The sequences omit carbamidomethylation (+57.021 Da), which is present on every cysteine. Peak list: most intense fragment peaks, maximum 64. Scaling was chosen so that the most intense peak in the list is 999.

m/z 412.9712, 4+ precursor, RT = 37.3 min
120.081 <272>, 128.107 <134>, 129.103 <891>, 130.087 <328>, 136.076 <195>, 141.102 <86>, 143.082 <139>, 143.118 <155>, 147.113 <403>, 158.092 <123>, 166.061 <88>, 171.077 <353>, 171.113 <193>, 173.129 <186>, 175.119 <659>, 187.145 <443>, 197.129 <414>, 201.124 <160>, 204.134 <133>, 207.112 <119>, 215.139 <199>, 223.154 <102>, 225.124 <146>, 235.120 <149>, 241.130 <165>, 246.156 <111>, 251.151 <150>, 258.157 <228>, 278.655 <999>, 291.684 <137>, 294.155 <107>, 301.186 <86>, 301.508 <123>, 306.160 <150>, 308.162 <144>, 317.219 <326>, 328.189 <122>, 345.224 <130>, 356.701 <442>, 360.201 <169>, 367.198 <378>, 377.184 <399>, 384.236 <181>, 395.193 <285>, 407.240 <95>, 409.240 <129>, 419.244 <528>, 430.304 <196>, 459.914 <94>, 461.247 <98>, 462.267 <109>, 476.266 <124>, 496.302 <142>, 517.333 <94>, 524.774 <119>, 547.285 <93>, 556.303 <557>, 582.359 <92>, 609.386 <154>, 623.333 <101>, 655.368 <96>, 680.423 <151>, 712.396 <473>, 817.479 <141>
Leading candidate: VTLESACAHALHLAR, 0.90
Modifications: only the fixed ones; Chemical formula: C70H117N23O21S; Bonds covered: 8 of 14
Matched peaks: {"175.119": "y1", "246.156": "y2", "496.302": "y4", "609.386": "y5", "680.423": "y6", "817.479": "y7", "409.240": "y7 2+", "524.774": "y9 2+", "201.124": "b2", "158.092": "y1-NH3", "173.129": "a2"}

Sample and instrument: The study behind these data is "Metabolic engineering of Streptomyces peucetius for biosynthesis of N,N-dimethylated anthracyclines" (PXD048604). The specimen is from Streptomyces peucetius subsp. caesius. The sample was digested using trypsin. Setup: Q Exactive HF, HCD.